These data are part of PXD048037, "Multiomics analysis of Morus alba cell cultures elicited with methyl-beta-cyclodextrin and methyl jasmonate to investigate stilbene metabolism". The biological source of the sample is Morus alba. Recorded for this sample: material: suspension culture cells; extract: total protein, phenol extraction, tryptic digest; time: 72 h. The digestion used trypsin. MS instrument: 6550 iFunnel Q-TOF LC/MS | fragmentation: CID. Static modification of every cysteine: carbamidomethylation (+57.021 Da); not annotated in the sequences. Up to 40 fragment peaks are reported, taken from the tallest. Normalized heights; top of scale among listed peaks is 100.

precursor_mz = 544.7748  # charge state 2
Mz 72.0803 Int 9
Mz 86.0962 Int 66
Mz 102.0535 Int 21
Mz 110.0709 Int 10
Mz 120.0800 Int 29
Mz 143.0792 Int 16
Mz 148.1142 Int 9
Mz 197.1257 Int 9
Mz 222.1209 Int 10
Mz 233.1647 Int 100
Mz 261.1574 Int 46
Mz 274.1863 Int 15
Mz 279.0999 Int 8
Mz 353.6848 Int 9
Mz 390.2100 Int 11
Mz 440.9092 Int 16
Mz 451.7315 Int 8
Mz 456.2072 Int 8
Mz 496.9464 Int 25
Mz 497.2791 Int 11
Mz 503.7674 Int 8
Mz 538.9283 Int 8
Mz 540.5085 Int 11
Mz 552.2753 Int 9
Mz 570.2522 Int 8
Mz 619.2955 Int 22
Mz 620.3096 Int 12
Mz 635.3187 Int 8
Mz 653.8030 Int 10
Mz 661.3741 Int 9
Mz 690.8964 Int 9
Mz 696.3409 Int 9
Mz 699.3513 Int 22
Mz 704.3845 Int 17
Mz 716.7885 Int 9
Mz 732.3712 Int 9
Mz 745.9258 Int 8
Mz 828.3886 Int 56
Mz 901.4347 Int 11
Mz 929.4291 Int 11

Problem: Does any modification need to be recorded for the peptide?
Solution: No, nothing to report.

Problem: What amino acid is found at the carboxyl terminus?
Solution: Arginine, R.

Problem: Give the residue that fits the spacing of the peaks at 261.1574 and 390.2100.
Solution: Observed 129.0526, residue mass 129.0426, matched to glutamate (E).

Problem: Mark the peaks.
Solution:
274.1863: y2
552.2753: y4
699.3513: y5
828.3886: y6
261.1574: b2
390.2100: b3
233.1647: a2
72.0803: V immonium
86.0962: L/I immonium
102.0535: E immonium
120.0800: F immonium

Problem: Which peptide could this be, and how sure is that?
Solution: FIEFYDVR (98%)

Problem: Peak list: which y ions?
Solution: y2, y4, y5 and y6.

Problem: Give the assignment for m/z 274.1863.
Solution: The peak at m/z 274.1863 is assigned to y2, which represents the last 2 residues (VR), charge 1+.